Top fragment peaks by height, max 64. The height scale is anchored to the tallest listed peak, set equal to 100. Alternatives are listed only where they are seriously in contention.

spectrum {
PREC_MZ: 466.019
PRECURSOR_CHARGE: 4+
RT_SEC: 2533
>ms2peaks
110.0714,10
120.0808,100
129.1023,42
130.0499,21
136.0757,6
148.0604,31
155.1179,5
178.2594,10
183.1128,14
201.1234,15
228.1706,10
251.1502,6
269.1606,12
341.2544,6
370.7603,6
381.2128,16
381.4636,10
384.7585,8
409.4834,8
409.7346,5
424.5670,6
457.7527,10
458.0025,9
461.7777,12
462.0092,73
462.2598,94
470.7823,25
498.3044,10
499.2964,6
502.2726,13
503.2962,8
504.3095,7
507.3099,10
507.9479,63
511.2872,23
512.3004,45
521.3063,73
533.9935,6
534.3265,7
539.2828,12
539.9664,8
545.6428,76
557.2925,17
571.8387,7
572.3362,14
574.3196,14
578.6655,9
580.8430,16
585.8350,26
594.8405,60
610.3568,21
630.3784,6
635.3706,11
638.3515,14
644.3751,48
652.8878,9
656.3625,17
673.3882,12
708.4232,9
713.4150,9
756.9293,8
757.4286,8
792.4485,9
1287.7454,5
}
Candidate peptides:
- EKRKIIGDTFVKIANE (confidence 0.75)
- KERKIIGDTFVKIANE (confidence 0.25)
These differ by one swap of neighbours.
Measured neutral mass: 1860.047 Da
Ion assignments, taking the likeliest candidate:
ion	m/z
y1	148.0604
y5	574.3196
y6	673.3882
b6++	384.7585
b8++	470.7823
b9++	521.3063
b10++	594.8405
b11	1287.7454
b11++	644.3751
b12++	708.4232
b14+++	533.9935
y1-H2O	130.0499
y5-NH3	557.2925
y6-NH3	656.3625
b8-H2O++	461.7777
b9-H2O++	512.3004
b10-H2O++	585.8350
b11-H2O++	635.3706
internal VK	228.1706
internal VKI	341.2544
imm. F	120.0808
b14+++ isotope	534.3265

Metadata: The sample material stems from Homo sapiens. Experimental condition: material: brain tumor tissue; clinical group: medulloblastoma; extract: HLA class II immunoprecipitation (Tü39 and L243). The peptides were not produced by a protease digestion step. Instrument used: Orbitrap Fusion Lumos. Fragmentation used: HCD.